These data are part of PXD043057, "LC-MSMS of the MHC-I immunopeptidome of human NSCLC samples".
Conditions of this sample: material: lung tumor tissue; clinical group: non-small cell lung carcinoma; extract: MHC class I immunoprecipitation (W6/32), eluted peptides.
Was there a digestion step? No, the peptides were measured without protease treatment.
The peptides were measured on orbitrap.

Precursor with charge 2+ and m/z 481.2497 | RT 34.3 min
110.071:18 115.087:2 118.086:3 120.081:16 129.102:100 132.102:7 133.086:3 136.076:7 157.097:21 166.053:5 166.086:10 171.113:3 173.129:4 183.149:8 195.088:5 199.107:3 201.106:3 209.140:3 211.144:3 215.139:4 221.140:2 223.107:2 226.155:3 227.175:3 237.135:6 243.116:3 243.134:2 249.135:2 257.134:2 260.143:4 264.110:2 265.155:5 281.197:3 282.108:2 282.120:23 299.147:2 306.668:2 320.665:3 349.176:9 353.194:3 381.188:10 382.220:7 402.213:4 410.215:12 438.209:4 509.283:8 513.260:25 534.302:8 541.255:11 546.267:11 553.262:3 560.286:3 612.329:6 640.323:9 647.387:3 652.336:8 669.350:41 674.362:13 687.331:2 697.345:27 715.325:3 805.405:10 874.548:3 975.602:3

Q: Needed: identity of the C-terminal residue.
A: Phenylalanine [F].

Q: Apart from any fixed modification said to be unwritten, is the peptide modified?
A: Modifications to report: none.

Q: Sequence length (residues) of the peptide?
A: 9 residues in total.

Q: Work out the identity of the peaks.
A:
110.071 immonium H
120.081 immonium F
129.102 a2
157.097 b2
166.086 y1
195.088 internal GH
209.140 internal HV-CO
237.135 internal HV
260.143 a3
264.110 internal SGH-H2O
265.155 y2
282.120 internal SGH
349.176 b7^2
381.188 internal SGHV
402.213 y3
410.215 internal KSGH
546.267 y5
560.286 b6
669.350 a7
674.362 y6
697.345 b7
805.405 y7

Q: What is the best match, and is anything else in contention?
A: GVMKSGHVF (high)